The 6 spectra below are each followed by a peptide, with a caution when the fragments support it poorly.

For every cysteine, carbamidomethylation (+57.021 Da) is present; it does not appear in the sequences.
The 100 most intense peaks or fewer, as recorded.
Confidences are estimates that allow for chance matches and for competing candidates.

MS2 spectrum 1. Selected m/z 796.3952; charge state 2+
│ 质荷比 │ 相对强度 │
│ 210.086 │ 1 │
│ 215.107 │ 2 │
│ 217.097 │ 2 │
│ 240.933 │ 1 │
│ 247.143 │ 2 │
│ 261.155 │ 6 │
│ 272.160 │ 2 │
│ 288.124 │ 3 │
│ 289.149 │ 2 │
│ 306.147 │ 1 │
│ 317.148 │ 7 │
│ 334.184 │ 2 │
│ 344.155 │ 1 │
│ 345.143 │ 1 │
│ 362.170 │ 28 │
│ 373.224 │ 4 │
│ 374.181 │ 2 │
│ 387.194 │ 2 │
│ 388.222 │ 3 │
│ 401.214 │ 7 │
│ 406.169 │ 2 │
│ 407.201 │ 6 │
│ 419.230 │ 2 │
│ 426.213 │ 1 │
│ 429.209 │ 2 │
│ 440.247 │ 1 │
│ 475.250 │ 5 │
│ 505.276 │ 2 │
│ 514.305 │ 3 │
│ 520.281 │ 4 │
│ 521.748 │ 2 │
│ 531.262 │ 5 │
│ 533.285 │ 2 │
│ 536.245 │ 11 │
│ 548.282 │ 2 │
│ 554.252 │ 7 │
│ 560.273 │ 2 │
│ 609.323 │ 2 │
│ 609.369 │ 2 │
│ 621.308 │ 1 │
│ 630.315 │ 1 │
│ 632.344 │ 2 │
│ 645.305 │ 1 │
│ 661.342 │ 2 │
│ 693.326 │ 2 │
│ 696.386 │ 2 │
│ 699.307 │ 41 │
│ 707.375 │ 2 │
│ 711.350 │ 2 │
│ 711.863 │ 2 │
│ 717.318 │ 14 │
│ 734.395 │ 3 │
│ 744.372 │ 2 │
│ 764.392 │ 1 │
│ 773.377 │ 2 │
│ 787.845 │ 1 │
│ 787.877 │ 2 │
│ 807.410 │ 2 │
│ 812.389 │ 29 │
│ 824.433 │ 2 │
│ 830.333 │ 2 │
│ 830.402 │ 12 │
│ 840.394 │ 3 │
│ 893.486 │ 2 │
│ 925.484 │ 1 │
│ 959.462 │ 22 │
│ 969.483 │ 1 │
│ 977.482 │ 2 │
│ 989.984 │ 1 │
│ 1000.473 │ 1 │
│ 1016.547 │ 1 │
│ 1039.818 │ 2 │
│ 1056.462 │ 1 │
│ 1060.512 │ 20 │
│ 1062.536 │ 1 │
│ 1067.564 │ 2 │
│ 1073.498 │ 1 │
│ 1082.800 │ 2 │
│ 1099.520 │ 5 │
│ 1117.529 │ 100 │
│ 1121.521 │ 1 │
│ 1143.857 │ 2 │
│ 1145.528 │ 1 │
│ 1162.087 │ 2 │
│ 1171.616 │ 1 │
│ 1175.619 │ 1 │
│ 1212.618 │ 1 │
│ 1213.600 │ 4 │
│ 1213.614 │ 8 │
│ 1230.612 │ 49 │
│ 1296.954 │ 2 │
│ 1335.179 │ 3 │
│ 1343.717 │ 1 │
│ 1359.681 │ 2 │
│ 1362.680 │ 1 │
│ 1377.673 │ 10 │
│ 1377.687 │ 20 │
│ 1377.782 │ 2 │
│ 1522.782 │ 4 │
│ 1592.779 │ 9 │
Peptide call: unknown
Precursor neutral mass: 1590.776 Da

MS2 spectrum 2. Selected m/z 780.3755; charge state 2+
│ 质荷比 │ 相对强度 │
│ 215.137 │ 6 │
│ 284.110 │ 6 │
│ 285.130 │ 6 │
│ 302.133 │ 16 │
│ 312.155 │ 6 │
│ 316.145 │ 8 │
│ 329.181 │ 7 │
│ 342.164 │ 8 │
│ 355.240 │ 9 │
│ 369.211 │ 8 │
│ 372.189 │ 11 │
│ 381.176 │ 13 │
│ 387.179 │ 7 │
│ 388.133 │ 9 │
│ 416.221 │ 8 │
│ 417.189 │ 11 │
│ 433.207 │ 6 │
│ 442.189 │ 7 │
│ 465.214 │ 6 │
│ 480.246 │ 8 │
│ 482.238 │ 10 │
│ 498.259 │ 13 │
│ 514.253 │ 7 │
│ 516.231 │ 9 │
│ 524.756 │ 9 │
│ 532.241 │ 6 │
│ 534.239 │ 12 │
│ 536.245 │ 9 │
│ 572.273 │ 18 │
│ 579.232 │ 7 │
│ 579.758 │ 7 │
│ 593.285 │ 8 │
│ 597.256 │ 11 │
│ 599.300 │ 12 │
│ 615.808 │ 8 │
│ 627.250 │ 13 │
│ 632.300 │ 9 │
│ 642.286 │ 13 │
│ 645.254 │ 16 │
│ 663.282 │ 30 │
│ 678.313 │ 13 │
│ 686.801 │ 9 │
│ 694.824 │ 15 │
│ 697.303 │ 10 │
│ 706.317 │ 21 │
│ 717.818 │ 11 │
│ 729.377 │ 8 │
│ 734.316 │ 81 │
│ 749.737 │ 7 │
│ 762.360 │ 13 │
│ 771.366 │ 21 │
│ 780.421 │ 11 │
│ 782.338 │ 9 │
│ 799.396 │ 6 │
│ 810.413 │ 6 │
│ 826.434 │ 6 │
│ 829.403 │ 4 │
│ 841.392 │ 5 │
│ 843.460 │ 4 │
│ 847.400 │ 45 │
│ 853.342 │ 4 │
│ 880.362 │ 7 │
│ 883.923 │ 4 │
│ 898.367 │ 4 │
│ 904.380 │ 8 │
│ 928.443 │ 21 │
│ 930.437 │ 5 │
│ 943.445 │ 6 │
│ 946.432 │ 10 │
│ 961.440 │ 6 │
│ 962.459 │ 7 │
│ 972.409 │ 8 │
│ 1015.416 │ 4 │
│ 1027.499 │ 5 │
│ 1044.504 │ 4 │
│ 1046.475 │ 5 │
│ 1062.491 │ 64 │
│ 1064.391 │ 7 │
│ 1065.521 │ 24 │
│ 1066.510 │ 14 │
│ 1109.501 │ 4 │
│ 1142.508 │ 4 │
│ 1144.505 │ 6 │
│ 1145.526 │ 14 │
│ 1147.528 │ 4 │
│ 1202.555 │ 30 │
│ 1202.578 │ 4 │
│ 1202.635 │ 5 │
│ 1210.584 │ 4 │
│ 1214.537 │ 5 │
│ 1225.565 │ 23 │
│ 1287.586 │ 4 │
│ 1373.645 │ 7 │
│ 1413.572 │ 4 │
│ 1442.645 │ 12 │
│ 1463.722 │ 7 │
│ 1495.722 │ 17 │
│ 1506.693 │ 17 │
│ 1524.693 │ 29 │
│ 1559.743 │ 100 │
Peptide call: VSDLT[Dehydrated]TNLAEEEEK (90%)
Mass error: +0.1 ppm
Backbone bonds with an ion: 9 of 13
Taxon: Mus musculus
Precursor neutral mass: 1558.736 Da
Annotation: y_4 = 534.239, y_5 = 663.282, y_6 = 734.316, y_7 = 847.400, y_8 = 961.440, y_9 = 1062.491, y_10 = 1145.526, y_12 = 1373.645, b_3 = 302.133, b_5 = 498.259, b_6 = 599.300, b_8 = 826.434, y_4-H2O = 516.231, y_7-H2O = 829.403, y_8-H2O = 943.445, y_12-H2O 2+ = 678.313, y_13-H2O = 1442.645, b_5-H2O = 480.246, precursor-H2O 2+ = 771.366, precursor = 1559.743, internal DLT[Dehydrated] = 312.155, internal TNL = 329.181, internal EEE = 388.133

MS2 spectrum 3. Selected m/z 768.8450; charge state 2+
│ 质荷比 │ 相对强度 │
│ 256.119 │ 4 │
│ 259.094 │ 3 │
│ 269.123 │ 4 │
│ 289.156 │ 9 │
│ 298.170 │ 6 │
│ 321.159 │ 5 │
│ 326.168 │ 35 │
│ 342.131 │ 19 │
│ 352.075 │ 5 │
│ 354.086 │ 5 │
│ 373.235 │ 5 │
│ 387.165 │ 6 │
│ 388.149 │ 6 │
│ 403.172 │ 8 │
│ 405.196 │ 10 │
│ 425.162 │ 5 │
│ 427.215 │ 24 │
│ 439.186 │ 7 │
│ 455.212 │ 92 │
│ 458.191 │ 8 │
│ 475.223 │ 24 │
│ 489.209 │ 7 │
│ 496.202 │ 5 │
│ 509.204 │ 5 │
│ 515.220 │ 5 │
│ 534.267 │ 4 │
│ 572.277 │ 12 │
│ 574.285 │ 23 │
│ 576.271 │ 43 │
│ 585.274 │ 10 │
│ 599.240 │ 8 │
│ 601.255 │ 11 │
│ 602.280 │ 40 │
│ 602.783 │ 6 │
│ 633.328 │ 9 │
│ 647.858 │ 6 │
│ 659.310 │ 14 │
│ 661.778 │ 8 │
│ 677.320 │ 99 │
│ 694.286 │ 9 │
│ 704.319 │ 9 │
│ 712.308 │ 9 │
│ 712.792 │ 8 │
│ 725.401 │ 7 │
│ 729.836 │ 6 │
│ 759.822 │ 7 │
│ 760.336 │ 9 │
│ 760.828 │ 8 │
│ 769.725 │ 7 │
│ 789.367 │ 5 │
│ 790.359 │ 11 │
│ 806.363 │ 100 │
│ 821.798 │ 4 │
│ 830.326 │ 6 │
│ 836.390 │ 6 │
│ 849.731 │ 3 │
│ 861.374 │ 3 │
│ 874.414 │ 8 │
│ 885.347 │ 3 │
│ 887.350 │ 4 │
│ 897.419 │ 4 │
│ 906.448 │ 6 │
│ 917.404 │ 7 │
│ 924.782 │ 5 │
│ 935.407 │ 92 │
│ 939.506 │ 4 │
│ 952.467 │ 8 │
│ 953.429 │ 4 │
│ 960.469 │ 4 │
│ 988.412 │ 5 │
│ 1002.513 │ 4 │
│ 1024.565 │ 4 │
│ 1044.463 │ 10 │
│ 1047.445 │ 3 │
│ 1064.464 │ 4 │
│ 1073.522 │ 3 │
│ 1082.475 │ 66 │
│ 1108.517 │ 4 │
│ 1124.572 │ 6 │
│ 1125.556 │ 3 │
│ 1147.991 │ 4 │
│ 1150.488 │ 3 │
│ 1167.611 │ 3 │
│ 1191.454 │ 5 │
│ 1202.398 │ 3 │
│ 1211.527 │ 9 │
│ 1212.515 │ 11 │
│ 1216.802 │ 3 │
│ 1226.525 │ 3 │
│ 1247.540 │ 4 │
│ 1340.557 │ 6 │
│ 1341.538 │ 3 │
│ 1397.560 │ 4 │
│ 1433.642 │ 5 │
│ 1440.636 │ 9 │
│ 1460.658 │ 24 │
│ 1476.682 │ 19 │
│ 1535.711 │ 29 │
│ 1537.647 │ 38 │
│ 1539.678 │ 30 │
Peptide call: [Delta:H(2)C(2)]-LGEEFEETTADNR (90%)
Mass error: +1.0 ppm
Backbone bonds with an ion: 10 of 12
Precursor neutral mass: 1535.675 Da
Annotation: y_2 = 289.156, y_4 = 475.223, y_5 = 576.271, y_6 = 677.320, y_7 = 806.363, y_8 = 935.407, y_9 = 1082.475, y_10 = 1211.527, y_11 = 1340.557, y_12 = 1397.560, b_3 = 326.168, b_4 = 455.212, b_5 = 602.280, y_3-NH3 = 387.165, y_4-NH3 = 458.191, y_6-H2O = 659.310, y_8-H2O = 917.404, y_9-H2O = 1064.464, y_11-H2O 2+ = 661.778, b_9-H2O = 1044.463, a_3 = 298.170, a_4 = 427.215, a_5 = 574.285, precursor-NH3 2+ = 760.336, internal EE = 259.094

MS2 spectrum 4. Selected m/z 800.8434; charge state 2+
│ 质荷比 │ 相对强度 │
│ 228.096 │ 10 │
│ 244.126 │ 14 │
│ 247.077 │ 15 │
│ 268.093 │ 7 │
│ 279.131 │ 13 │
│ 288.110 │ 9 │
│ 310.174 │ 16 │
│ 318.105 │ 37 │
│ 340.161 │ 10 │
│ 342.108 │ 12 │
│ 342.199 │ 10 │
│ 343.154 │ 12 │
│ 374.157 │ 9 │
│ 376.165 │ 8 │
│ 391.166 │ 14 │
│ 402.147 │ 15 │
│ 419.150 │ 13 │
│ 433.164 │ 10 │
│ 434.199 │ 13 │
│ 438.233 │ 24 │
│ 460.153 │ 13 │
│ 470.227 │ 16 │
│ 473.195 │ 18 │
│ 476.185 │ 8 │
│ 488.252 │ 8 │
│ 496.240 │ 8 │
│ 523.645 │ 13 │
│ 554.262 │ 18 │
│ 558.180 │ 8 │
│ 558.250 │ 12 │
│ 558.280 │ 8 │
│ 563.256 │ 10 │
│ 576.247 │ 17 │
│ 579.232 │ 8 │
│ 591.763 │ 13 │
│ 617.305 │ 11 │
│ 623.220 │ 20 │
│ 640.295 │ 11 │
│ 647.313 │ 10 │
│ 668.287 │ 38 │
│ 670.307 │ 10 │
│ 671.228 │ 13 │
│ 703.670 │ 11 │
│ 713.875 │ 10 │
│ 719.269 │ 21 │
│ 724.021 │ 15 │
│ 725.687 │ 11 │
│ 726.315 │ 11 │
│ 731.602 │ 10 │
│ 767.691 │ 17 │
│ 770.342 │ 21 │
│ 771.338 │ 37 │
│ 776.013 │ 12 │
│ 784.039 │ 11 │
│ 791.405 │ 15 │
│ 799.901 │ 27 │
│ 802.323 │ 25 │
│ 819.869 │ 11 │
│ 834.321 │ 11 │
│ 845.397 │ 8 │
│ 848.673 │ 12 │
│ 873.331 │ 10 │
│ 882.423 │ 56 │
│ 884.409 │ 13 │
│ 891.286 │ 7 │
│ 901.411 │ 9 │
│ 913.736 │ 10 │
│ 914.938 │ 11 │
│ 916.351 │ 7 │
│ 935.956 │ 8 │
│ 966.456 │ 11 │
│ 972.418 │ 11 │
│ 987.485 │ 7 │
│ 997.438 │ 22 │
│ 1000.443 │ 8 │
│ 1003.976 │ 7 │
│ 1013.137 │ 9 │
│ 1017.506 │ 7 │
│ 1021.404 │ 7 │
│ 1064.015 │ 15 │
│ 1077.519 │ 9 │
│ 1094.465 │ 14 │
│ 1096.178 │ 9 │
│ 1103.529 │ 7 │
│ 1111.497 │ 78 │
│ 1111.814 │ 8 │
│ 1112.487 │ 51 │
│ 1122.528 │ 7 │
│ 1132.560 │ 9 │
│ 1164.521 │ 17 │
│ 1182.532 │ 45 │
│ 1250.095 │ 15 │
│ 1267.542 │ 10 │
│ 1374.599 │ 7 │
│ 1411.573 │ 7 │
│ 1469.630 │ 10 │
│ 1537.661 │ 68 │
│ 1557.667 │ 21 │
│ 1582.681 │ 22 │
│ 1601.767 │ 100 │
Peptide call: MDATANDITN[Deamidated]DQYK (95%)
Mass error: -0.0 ppm
Backbone bonds with an ion: 10 of 13
Taxon: Mus musculus
Precursor neutral mass: 1599.672 Da
Annotation: y_2 = 310.174, y_3 = 438.233, y_5 = 668.287, y_7 = 882.423, y_8 = 997.438, y_9 = 1111.497, y_10 = 1182.532, y_10 2+ = 591.763, y_13 = 1469.630, b_2 = 247.077, b_3 = 318.105, b_7 = 719.269, y_9-NH3 = 1094.465, y_10-H2O = 1164.521, y_13-H2O 2+ = 726.315

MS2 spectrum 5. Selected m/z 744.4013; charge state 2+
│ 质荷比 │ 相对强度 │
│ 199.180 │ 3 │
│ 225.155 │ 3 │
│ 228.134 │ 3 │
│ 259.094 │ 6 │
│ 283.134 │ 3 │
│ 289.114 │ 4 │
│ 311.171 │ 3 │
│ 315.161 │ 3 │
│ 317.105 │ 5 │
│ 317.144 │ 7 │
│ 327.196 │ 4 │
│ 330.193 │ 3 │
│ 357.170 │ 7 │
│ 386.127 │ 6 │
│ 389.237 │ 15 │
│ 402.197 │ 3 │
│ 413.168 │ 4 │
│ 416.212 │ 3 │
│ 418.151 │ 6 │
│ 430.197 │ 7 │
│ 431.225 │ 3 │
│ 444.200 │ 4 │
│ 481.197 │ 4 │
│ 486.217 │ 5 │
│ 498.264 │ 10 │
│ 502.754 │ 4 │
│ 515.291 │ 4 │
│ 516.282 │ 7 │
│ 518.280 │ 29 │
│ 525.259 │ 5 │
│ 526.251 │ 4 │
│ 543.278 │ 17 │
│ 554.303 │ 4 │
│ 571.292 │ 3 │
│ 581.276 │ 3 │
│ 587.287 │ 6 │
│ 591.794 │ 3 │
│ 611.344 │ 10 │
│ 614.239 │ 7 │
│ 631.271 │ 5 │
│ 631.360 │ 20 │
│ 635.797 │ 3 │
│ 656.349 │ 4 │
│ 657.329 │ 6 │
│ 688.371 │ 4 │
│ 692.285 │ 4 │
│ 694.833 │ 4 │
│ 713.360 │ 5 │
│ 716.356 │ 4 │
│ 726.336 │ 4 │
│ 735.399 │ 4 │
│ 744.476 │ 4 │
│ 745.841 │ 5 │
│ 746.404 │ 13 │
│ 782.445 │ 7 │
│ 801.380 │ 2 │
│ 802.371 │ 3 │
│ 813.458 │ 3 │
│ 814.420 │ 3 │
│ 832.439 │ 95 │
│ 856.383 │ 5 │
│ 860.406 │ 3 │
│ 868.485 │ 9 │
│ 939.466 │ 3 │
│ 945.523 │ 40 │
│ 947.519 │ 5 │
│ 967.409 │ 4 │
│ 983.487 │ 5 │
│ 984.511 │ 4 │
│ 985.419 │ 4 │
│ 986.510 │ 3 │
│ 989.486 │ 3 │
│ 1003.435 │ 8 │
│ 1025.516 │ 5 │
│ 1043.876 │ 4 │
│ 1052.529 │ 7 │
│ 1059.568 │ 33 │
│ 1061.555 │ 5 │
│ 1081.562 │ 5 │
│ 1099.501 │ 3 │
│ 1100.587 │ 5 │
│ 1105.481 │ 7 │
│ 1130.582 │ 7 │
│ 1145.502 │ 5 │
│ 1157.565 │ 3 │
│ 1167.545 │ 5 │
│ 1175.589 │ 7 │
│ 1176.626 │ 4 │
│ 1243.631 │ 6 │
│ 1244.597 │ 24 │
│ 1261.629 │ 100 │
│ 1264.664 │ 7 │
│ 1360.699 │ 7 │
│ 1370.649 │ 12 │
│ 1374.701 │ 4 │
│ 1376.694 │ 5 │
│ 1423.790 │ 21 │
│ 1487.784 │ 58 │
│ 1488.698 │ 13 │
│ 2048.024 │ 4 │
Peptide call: IISN[Deamidated]NLSNIEELK (95%)
Mass error: +0.1 ppm
Backbone bonds with an ion: 8 of 12
Taxon: Mus musculus
Precursor neutral mass: 1486.788 Da
Annotation: y_3 = 389.237, y_4 = 518.280, y_5 = 631.360, y_7 = 832.439, y_8 = 945.523, y_9 = 1059.568, y_11 = 1261.629, y_12 = 1374.701, b_5 = 543.278, b_6 = 656.349, y_7-H2O = 814.420, y_10-NH3 = 1157.565, y_11-H2O = 1243.631, y_11-NH3 = 1244.597, b_5-H2O = 525.259, b_5-NH3 = 526.251, b_10-H2O = 1081.562, a_2 = 199.180, precursor-H2O 2+ = 735.399, precursor = 1487.784, internal NL = 228.134, internal EE = 259.094, internal NIEE = 486.217

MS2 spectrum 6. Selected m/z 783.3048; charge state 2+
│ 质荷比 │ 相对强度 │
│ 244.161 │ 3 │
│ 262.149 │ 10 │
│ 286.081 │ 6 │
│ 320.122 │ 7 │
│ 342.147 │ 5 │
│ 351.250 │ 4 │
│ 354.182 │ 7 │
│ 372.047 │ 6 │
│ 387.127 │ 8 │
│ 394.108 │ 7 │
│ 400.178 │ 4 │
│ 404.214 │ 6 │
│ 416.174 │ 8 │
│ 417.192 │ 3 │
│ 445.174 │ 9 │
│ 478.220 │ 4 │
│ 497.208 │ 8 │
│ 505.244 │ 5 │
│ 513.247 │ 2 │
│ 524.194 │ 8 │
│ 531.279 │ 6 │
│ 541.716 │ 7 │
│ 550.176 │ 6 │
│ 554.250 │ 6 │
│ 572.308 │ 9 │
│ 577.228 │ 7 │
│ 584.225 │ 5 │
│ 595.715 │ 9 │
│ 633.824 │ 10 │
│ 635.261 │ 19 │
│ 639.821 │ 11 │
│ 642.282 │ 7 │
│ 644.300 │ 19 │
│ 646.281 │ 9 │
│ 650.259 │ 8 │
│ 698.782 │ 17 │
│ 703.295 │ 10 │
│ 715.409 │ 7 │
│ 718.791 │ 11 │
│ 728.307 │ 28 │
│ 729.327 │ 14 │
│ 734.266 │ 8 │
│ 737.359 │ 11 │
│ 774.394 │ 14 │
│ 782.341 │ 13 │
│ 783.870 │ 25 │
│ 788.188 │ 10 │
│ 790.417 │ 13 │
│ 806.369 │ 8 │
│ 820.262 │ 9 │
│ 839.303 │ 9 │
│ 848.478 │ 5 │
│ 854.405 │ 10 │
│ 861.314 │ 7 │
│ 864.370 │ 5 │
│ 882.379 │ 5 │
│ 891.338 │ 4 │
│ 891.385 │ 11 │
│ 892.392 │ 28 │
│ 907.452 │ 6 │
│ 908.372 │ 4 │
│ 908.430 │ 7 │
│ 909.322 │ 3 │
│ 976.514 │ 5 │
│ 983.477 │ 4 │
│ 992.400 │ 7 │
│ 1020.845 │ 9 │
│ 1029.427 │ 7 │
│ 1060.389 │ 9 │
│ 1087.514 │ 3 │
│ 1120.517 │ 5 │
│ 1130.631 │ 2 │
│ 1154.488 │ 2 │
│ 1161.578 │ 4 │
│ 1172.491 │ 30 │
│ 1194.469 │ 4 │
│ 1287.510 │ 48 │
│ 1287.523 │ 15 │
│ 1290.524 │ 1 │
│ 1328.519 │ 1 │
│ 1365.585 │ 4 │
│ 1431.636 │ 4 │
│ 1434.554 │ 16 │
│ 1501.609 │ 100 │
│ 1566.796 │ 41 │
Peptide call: M[Oxidation]MN[Deamidated]GSHYSYSESR (55%); else MM[Oxidation]N[Deamidated]GSHYSYSESR (40%)
Positional isomers that this scan does not fully resolve.
Taxon: Mus musculus
Precursor neutral mass: 1564.595 Da
Annotation, taking the likeliest candidate: y_2 = 262.149, y_4 = 478.220, y_6 = 728.307, y_7 = 891.385, y_10 = 1172.491, y_11 = 1287.523, b_3 = 394.108, y_10-H2O = 1154.488, y_11-H2O 2+ = 635.261, b_7-H2O = 820.262, b_8-CH4SO = 861.314

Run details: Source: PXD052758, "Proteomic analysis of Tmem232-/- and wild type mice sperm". Species of origin: Mus musculus. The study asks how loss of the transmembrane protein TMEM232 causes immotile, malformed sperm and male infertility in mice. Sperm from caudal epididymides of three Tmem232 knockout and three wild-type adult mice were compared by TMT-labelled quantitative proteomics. The proteins were cleaved with trypsin. MS used: timsTOF Pro. Fragments with a clear isotope pattern were recalculated as singly charged ions.